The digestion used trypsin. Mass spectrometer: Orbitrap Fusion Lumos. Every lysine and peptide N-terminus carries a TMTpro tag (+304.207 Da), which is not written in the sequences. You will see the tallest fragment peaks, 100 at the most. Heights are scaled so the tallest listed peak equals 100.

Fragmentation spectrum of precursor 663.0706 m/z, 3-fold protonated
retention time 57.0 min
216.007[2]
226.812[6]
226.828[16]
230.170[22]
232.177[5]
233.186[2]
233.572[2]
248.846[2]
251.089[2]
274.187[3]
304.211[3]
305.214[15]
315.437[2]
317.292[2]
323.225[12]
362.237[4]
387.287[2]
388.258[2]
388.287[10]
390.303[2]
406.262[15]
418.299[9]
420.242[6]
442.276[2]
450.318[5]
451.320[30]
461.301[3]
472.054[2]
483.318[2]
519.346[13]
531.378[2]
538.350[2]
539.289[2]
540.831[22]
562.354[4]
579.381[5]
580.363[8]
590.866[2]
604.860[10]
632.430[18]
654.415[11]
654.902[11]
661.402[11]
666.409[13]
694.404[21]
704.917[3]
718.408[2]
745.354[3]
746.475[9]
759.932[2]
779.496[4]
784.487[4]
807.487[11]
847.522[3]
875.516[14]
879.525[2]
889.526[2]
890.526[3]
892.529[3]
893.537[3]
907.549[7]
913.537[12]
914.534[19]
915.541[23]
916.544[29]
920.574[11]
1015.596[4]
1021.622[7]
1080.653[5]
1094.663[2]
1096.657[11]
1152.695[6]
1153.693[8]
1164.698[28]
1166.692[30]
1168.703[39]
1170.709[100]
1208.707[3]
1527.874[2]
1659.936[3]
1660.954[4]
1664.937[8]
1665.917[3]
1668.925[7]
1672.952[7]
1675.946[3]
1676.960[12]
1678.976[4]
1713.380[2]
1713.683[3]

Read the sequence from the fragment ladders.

Converting the precursor at m/z 663.0706 (3+) to neutral mass gives 1986.190 Da.

y fragments, read from the C-terminus, starting with one water and one proton (19.018):
y1 451.320: +432.302 = K(+304.21)
y2 579.381: +128.061 = Q
y3 666.409: +87.028 = S
y4 779.496: +113.087 = L/I
y5 907.549: +128.053 = Q
Remaining mass between the last y ion and MH+: 1079.65 = a gap of unknown composition

The b-ion series, read from the N-terminus, with a start of 1.007 (one proton):
b1 420.242: +419.235 = D with the terminal +304.21
b ion 1080.653: +660.411 = a gap of unknown composition
b ion 1208.707: +128.054 = Q

These steps get as far as D[660.411]QLSQK, leaving the gaps open. Any L could be I.

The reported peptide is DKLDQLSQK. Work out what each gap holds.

660.411 Da is K(tmtpro)LD, whose residues add up to 660.413.
Total: 1986.193 Da calculated, 1986.190 Da from the precursor.

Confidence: 99%
Peak labels: cleaved tag 305.214 | b1 420.242 | y1 451.320 | b3 2+ 483.318 | b4 2+ 540.831 | y2-NH3 562.354 | y2 579.381 | b5 2+ 604.860 | b6 2+ 661.402 | y3 666.409 | b7 2+ 704.917 | y4 779.496 | y8 2+ 784.487 | y5-NH3 890.526 | y5 907.549 | b4 1080.653 | b5 1208.707